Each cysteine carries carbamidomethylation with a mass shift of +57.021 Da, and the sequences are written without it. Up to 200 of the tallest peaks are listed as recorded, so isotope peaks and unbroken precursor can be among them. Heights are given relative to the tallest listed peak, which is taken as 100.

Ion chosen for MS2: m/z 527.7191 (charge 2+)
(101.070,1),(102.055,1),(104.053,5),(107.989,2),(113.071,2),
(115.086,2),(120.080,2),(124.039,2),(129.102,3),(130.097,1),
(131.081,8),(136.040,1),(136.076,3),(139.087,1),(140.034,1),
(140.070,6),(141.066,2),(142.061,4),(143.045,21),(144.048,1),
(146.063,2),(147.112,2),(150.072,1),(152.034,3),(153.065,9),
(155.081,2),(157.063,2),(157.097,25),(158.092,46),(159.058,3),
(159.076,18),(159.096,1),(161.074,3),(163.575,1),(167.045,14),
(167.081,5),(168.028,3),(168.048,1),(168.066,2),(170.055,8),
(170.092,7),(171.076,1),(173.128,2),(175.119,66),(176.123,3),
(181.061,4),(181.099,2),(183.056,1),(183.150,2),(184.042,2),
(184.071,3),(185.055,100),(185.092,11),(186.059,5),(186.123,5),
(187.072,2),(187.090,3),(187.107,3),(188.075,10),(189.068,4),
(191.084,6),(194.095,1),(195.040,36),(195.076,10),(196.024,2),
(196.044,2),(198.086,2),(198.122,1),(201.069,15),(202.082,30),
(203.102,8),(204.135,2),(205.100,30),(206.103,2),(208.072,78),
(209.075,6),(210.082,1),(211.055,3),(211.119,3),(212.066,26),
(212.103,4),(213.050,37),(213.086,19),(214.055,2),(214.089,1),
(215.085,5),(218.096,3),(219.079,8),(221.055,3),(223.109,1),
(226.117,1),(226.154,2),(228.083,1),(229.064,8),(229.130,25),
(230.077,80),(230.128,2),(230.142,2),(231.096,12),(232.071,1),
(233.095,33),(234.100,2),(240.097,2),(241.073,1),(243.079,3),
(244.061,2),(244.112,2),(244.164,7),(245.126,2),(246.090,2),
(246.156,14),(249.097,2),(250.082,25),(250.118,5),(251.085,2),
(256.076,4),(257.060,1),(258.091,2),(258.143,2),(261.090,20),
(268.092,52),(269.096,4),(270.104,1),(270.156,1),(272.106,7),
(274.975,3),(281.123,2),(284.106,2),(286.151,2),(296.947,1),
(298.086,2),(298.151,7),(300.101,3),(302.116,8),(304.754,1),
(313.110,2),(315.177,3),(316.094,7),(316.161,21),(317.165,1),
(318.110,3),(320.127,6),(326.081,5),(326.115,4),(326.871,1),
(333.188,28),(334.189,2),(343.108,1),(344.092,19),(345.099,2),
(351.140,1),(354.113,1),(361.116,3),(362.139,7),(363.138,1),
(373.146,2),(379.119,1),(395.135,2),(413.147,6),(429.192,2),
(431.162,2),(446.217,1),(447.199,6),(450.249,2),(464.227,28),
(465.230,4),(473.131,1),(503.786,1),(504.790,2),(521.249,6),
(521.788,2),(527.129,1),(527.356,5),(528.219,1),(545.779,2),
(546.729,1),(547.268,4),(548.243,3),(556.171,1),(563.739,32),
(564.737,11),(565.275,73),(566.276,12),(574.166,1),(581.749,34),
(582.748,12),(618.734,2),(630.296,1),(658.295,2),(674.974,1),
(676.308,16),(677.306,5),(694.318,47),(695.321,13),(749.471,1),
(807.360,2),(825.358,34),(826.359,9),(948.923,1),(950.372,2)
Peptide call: DNMETMSAR, probability 99%
Modifications: none
Explained intensity: 52%
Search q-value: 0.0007
Protein: Uncharacterized protein (MGAL_10B077567, A0A8B6HIW0)
Protein's organism: Mytilus galloprovincialis
Interpreted peaks: {"102.055": "imm(E)", "104.053": "imm(M)", "131.081": "internal SA-CO", "141.066": "internal SA-H2O", "158.092": "y1-NH3", "159.076": "internal SA", "159.096": "y1-NH3 M+1", "175.119": "y1", "176.123": "y1 M+1", "191.084": "internal MS-CO", "201.069": "internal MS-H2O", "202.082": "a2", "203.102": "internal ET-CO", "205.100": "internal TM-CO", "206.103": "internal TM-CO M+1", "212.066": "b2-H2O", "213.050": "b2-NH3", "213.086": "internal ET-H2O", "214.055": "b2-NH3 M+1", "214.089": "internal ET-H2O M+1", "215.085": "internal TM-H2O", "218.096": "internal NM-CO", "219.079": "internal MS", "229.130": "y2-NH3", "230.077": "b2", "231.096": "internal ET", "233.095": "internal TM", "234.100": "internal TM M+1", "243.079": "internal ME-H2O", "246.090": "internal NM", "246.156": "y2", "261.090": "internal ME", "302.116": "internal TMS-H2O", "315.177": "y3-H2O", "316.161": "y3-NH3", "317.165": "y3-NH3 M+1", "320.127": "internal TMS", "333.188": "y3", "334.189": "y3 M+1", "343.108": "b3-H2O", "344.092": "b3-NH3", "345.099": "b3-NH3 M+1", "361.116": "b3", "362.139": "internal MET", "446.217": "y4-H2O", "447.199": "y4-NH3", "464.227": "y4", "465.230": "y4 M+1", "473.131": "b4-NH3", "547.268": "y5-H2O", "565.275": "y5", "566.276": "y5 M+1", "676.308": "y6-H2O", "677.306": "y6-H2O M+1", "694.318": "y6", "695.321": "y6 M+1", "825.358": "y7", "826.359": "y7 M+1"}

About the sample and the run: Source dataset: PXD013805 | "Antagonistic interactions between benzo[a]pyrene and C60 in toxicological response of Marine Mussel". Sample organism: Mytilus galloprovincialis. Digestive gland homogenised in RIPA buffer; 100 µg protein digested by FASP with trypsin, STAGE-tip cleanup; nano RSLC separation, positive ESI on Orbitrap Velos Pro, data-dependent top-10 CID, label-free. Conditions of this sample: material: digestive gland. The proteins had been digested by trypsin. Data acquired on LTQ Orbitrap Velos.